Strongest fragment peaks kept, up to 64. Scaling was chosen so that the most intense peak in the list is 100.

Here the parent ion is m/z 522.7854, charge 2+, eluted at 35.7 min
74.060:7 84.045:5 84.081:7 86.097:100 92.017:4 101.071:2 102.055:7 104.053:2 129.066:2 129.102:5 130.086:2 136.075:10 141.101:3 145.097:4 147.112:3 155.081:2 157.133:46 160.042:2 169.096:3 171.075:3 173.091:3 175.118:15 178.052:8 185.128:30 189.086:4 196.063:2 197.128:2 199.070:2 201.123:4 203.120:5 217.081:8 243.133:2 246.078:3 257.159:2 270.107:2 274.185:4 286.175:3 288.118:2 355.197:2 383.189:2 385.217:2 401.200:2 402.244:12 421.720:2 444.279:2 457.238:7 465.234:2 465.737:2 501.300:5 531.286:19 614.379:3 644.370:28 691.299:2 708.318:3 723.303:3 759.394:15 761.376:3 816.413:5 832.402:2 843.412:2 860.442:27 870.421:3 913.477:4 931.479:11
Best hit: LATDLEQVR (very strong)
Mods: none; Calculated mass: 1043.5611 Da; Mass error: -4.7 ppm; Explained intensity: 78%; Cleavages seen: 8 of 8; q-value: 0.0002; Neutral mass: 1043.556 Da; Residues whose order the peaks leave open: none
Ions assigned:
- y1 +R, 175.12
- y2 +V, 274.19
- y3 +Q, 402.24
- y4 +E, 531.29
- y5 +L, 644.37
- y6 +D, 759.39
- y7 +T, 860.44
- y8 +A, 931.48
- b2 +LA, 185.13
- b3 +T, 286.18
- b4 +D, 401.20
- y2-17, 257.16
- y3-17, 385.22
- y7-17, 843.41
- y7-18^2, 421.72
- y8-18, 913.48
- y8-18^2, 457.24
- b4-18, 383.19
- a2, 157.13
- int(AT-28), 145.10
- int(AT-18), 155.08
- int(AT), 173.09
- int(TD-28), 189.09
- int(TD-18), 199.07
- int(TD), 217.08
- int(LE), 243.13
- int(ATD-18), 270.11
- int(ATD), 288.12
- T immonium, 74.06
- E-18 immonium, 84.05
- L/I immonium, 86.10
- Q immonium, 101.07
- E immonium, 102.06

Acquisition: The biological source of the sample is Nitrospira moscoviensis. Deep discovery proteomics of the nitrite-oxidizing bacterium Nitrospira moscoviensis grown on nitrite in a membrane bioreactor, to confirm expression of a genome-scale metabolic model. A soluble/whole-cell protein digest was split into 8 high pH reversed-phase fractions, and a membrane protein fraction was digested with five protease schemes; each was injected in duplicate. Experimental condition: run type: fraction series; strain: M-1; genome: NZ_CP011801.1; material: cells; medium: NOB mineral salts medium with nitrite; setting: membrane bioreactor, steady state; extract: soluble protein fraction, high pH reversed-phase fractionated; fraction: high pH fraction 2. Digestion of the proteins employed trypsin. Note that the instrument was Q Exactive.